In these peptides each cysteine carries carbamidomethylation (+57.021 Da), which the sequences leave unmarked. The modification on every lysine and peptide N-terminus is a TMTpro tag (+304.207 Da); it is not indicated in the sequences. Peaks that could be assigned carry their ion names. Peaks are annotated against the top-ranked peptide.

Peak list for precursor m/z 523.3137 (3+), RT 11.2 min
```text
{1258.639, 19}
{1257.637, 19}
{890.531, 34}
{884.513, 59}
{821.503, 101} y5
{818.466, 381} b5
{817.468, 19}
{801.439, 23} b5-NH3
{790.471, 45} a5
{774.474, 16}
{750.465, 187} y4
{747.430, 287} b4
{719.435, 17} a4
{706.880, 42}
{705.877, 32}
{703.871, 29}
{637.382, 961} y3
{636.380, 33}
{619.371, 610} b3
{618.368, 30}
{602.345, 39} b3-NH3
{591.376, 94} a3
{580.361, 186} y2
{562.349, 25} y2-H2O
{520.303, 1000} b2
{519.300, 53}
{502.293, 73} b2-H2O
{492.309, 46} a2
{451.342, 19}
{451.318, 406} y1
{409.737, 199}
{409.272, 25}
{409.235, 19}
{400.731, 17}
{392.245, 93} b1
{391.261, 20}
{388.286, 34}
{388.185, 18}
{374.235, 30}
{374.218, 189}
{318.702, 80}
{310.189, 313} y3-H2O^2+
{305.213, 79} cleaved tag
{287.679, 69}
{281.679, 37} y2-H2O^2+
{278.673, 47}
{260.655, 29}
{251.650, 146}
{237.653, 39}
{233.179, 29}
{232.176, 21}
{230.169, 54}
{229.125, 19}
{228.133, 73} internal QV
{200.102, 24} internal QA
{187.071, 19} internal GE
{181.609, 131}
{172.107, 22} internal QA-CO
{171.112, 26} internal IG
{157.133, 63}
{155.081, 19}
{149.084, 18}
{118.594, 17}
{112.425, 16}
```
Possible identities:
1. SQVQAIGEK: 99%
Chemical formula: C56[13C]14H120N14[15N]4O21
Monoisotopic mass: 1566.9227 Da
Precursor mass error: -2.2 ppm
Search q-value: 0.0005
Observed mass: 1566.919 Da

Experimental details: Species sampled: Homo sapiens. The study asks why Merkel cell carcinoma cells are sensitive to PRMT5 inhibition. Cells were treated with a PRMT5 inhibitor for 4, 8 or 12 days and profiled by multiplexed TMT proteomics, alongside CRISPR screening and transcriptome analysis of detained intron splicing. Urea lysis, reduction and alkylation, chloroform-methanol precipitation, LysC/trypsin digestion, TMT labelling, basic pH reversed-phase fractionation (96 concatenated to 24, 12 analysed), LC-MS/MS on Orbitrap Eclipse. Sample details: material: Merkel cell carcinoma cells. The proteins had been digested by trypsin. The spectra come from Orbitrap Eclipse, and fragmentation was by HCD.